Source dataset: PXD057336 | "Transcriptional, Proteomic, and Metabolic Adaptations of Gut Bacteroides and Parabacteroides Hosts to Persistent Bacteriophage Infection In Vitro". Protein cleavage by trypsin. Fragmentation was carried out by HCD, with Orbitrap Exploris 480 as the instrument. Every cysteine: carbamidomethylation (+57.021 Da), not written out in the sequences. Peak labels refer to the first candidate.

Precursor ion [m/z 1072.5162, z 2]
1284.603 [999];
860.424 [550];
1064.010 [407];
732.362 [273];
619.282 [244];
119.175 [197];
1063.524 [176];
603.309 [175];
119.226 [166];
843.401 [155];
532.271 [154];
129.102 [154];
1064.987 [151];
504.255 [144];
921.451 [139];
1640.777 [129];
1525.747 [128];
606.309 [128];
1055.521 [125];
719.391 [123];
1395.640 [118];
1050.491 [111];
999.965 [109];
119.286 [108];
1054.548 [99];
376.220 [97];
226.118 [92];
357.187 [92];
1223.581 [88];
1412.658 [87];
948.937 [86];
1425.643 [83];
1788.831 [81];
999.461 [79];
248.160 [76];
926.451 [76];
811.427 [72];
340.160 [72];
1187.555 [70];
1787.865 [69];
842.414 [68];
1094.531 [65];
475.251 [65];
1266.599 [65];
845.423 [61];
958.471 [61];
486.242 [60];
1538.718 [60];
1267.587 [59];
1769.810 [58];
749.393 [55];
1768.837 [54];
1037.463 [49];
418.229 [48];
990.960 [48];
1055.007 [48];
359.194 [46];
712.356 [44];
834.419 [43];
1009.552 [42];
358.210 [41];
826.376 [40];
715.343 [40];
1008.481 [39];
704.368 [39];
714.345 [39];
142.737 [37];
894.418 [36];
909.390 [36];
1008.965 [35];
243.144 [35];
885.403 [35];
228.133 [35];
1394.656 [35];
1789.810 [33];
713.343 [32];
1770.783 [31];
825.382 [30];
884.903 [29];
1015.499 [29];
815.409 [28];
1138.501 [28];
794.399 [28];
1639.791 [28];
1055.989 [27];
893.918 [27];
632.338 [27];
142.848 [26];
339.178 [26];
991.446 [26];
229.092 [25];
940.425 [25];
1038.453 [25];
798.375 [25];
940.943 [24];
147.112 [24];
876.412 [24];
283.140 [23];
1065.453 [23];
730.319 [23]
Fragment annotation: [(147.112, "y1 +K"), (248.160, "y2 +T"), (376.220, "y3 +Q"), (606.309, "y5 +TE"), (719.391, "y6 +I"), (834.419, "y7 +D"), (921.451, "y8 +S"), (1050.491, "y9 +E"), (1187.555, "y10 +H"), (1284.603, "y11 +P"), (1412.658, "y12 +Q"), (1525.747, "y13 +L"), (1640.777, "y14 +D"), (894.418, "y15²⁺ +F"), (958.471, "y16²⁺ +K"), (1015.499, "y17²⁺ +N"), (229.092, "b3 +GGN"), (357.187, "b4 +K"), (504.255, "b5 +F"), (619.282, "b6 +D"), (732.362, "b7 +L"), (860.424, "b8 +Q"), (1094.531, "b10 +PH"), (1223.581, "b11 +E"), (1425.643, "b13 +SD"), (1538.718, "b14 +I"), (884.903, "b16²⁺ +TE"), (948.937, "b17²⁺ +Q"), (999.461, "b18²⁺ +T"), (129.102, "y1-H2O"), (358.210, "y3-H2O"), (359.194, "y3-NH3"), (1266.599, "y11-H2O"), (1267.587, "y11-NH3"), (1394.656, "y12-H2O"), (1395.640, "y12-NH3"), (339.178, "b4-H2O"), (340.160, "b4-NH3"), (486.242, "b5-H2O"), (715.343, "b7-NH3"), (842.414, "b8-H2O"), (843.401, "b8-NH3"), (940.425, "b17-NH3²⁺"), (704.368, "a7"), (1064.010, "precursor-NH3²⁺"), (226.118, "int(QP)"), (243.144, "int(NK)"), (885.403, "b16²⁺+i"), (999.965, "b18²⁺+i")]
Top candidate: GGNKFDLQPHESDITEQTK, probability 0.99
Mods: none
Chemical formula: C91H142N26O34
Monoisotopic mass: 2143.0182 Da
Error: -0.2 ppm
Share of listed intensity explained: 66%
Backbone bonds with an ion: 16 of 18
Observed mass: 2143.018 Da
Order taken from the database: T15-E16